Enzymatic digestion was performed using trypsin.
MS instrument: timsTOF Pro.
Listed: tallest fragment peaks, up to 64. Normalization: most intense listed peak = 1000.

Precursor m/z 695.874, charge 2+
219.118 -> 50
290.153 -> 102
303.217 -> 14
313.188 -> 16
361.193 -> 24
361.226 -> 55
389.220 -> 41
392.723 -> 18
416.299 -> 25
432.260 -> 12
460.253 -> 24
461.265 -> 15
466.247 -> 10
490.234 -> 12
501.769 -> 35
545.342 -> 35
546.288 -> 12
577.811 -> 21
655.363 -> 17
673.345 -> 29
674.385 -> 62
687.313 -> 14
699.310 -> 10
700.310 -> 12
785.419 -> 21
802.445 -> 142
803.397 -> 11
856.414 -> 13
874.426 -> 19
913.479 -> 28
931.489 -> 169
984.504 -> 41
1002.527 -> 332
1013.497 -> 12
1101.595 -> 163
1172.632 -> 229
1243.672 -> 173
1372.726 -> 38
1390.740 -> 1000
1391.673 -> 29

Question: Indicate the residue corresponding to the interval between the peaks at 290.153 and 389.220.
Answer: Difference 99.067, in line with valine (V) (residue mass 99.068).

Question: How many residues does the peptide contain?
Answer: A total of 12 residues.

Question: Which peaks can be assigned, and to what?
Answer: 303.217 = y2 +RK, 416.299 = y3 +I, 545.342 = y4 +E, 674.385 = y5 +E, 802.445 = y6 +Q, 931.489 = y7 +E, 466.247 = y7^2, 1002.527 = y8 +A, 501.769 = y8^2, 1101.595 = y9 +V, 1172.632 = y10 +A, 1243.672 = y11 +A, 290.153 = b3 +FAA, 389.220 = b4 +V, 460.253 = b5 +A, 785.419 = y6-NH3, 392.723 = y6-H2O^2, 913.479 = y7-H2O, 984.504 = y8-H2O, 577.811 = y10-H2O^2, 361.226 = a4, 432.260 = a5, 1390.740 = precursor, 313.188 = int. AAVA

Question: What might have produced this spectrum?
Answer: {"FAAVAEQEEIRK": "very strong, 99%"}

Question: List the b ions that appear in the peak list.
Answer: b3, b4 and b5.